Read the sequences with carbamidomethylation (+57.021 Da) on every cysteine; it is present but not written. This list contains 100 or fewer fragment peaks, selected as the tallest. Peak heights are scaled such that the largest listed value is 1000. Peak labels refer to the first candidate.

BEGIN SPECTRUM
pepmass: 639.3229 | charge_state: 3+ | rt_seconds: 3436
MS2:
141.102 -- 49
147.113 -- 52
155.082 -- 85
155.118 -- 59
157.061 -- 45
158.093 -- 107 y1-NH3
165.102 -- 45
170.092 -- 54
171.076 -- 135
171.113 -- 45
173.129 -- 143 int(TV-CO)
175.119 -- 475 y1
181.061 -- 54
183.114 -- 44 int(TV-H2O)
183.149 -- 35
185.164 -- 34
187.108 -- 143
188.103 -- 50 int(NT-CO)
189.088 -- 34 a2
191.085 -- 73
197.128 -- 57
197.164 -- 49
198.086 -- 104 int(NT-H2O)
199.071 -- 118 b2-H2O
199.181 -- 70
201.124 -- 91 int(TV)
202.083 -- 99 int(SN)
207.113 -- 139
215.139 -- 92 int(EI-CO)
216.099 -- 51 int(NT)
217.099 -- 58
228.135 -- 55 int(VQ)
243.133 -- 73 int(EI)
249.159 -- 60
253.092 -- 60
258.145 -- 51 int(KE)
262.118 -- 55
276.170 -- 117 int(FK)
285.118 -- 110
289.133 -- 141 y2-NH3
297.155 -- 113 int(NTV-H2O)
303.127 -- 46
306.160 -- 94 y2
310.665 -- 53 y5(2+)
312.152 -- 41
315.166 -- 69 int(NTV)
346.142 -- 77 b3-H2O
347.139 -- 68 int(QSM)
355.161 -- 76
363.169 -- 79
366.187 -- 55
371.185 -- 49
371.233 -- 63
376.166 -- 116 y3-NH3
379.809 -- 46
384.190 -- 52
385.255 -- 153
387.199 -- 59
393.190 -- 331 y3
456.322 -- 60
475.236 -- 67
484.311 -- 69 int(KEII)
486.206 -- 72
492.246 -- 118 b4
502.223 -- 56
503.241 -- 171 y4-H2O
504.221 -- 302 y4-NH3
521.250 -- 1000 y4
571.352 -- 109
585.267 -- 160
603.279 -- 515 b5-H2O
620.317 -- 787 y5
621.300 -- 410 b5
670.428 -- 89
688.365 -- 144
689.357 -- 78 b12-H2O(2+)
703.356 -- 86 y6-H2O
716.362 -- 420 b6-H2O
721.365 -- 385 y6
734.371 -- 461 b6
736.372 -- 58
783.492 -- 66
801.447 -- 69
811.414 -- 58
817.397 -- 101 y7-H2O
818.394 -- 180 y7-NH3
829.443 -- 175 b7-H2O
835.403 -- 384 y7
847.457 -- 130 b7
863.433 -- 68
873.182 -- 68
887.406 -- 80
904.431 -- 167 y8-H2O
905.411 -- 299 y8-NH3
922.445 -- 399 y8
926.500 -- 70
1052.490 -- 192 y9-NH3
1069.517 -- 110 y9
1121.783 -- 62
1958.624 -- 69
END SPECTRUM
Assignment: ESFKEIIFSNTVQSMR, probability 0.99
Modifications: none | Elemental formula: C84H134N22O27S | Theoretical neutral mass: 1914.9509 Da | Mass error: -2.1 ppm | Intensity explained: 72% | Bonds covered: 12 of 15 | From protein: Guanine nucleotide-binding protein alpha-1 subunit (MMYC01_208240, A0A175VTY7) | Organism: Madurella mycetomatis

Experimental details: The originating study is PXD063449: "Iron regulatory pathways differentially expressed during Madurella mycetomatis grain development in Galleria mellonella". The sample comes from Madurella mycetomatis. Proteolysis was carried out with trypsin. Peptides were fragmented with HCD and the spectra were recorded on Q Exactive.